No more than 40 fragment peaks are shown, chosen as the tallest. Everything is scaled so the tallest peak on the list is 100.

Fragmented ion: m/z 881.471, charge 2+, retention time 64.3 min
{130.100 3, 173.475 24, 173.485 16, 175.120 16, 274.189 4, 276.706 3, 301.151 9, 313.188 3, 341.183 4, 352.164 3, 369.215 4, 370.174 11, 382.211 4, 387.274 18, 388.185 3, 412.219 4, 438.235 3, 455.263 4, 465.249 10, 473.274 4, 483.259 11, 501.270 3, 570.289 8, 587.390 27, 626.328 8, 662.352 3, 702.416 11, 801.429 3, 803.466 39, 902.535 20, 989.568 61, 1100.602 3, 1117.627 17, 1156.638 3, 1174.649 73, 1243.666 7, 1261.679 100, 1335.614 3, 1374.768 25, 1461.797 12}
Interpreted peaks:
y1 +R 175.12
y2 +V 274.19
y3 +L 387.27
y5 +SI 587.39
y6 +D 702.42
y7 +T 803.47
y8 +V 902.54
y9 +S 989.57
y10 +Q 1117.63
y11 +G 1174.65
y12 +S 1261.68
y13 +L 1374.77
y14 +S 1461.80
b4 301.15
b5 +S 388.19
b6 +L 501.27
y10-NH3 1100.60
y11-H2O 1156.64
y12-H2O 1243.67
y16-H2O^2 801.43
b5-H2O 370.17
b6-H2O 483.26
b7-H2O 570.29
a6 473.27
What it could be:
1. AAGTSLSGQSVTDSILVR: 0.99
Theoretical neutral mass: 1760.9268 Da
Backbone bonds with an ion: 13 of 17
Protein: D-lactate dehydrogenase (cytochrome) (DVU_0253, Q72FG1)
Position in protein: 73-90
Neutral mass: 1760.927 Da
Order taken from the database: A1-T4, S14-I15

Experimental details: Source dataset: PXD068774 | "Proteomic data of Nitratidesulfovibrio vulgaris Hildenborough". The sample was taken from Nitratidesulfovibrio vulgaris str. Hildenborough. Sample conditions: strain: Hildenborough DSM 644; material: whole cell pellet; treatment: no sulfamethoxazole; dose: 0 µM; medium: hydrogen, acetate, sulfate; time: day 31, late stationary phase; extract: tryptic digest of crude extract. Proteins were digested with trypsin. Instrument used: Orbitrap Fusion. Fragmentation used: HCD.